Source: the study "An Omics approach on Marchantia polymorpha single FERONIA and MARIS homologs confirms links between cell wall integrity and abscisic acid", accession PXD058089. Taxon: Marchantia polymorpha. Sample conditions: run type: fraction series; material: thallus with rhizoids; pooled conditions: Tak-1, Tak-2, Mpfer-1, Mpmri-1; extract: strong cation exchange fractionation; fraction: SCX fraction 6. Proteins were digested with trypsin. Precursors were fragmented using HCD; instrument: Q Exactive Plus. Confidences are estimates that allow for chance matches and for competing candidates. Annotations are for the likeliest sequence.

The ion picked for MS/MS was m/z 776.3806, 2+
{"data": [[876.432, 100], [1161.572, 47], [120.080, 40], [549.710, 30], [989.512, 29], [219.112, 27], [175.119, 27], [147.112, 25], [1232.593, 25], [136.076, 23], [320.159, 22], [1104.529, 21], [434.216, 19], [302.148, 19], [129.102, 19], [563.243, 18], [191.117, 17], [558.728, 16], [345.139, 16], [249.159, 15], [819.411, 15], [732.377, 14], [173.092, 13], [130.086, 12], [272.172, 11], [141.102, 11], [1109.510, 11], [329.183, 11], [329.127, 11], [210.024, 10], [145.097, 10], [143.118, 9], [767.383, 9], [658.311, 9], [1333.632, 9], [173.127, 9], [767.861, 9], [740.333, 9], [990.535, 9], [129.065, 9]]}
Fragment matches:
F immonium 120.080
int(AG) 129.065
int(AT-CO) 145.097
int(AT) 173.092
y1 175.119
a2 191.117
b2 219.112
b3-H2O 302.148
b3 320.159
int(IGSA) 329.183
int(TAGD) 345.139
y3 434.216
b6 563.243
b7-H2O 658.311
y6 732.377
p-H2O++ 767.383
p-NH3++ 767.861
y7 819.411
y8 876.432
y9 989.512
y10 1104.529
y11 1161.572
y12 1232.593
y13 1333.632
Potential peptides:
- FATAGDIGSANIVC[+57.0215]R [almost certain, 99%]
Mods: carbamidomethylation on C14 | Molecular formula: C65H106N20O22S | Error: -2.9 ppm | Explained intensity: 70% | Backbone bonds with an ion: 10 of 14 | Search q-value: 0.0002 | Neutral mass: 1550.747 Da | Residues the ladder does not order: F1-A2, A10-I12, V13-C14